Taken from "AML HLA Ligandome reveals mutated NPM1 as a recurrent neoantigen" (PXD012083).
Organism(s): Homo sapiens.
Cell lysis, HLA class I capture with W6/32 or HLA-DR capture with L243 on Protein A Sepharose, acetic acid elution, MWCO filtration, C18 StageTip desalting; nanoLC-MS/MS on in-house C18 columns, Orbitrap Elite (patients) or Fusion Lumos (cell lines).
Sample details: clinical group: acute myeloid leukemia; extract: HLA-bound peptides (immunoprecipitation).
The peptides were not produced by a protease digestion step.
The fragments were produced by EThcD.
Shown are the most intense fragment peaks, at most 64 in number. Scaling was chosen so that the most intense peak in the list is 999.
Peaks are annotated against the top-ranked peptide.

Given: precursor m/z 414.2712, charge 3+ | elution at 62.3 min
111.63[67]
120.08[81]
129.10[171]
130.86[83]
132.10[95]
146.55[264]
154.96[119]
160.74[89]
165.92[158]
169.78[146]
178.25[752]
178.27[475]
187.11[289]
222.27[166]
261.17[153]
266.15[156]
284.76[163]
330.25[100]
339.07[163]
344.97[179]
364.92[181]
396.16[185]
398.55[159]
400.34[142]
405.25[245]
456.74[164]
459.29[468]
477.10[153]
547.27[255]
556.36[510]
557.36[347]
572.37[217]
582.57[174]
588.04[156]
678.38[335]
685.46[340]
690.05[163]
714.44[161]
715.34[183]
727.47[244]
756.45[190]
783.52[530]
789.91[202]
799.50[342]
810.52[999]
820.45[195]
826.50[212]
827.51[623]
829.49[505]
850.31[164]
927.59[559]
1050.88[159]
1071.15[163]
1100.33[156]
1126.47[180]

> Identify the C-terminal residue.
That is lysine (K).

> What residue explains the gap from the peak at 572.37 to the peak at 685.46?
The residue mass of leucine or isoleucine (L/I) is 113.08, which matches the gap of 113.09.

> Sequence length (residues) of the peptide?
It contains 11 residues.

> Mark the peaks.
z5 557.36, z7 +LL 783.52, c4 459.29, c5 +L 572.37, c6 +L 685.46, c7 +N 799.50, c8 +K 927.59, c10++ +AI 556.36, y1-H2O 129.10, a2 187.11

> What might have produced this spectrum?
DVVKLLNKAIK
ID confidence: 0.99

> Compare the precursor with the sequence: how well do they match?
theoretical_mz=414.2711; error=+0.3 ppm.

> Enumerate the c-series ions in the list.
c4, c5, c6, c7, c8 and c10.

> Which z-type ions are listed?
z5 and z7.

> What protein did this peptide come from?
Hexokinase-1 (HK1, P19367), residues 184 to 194.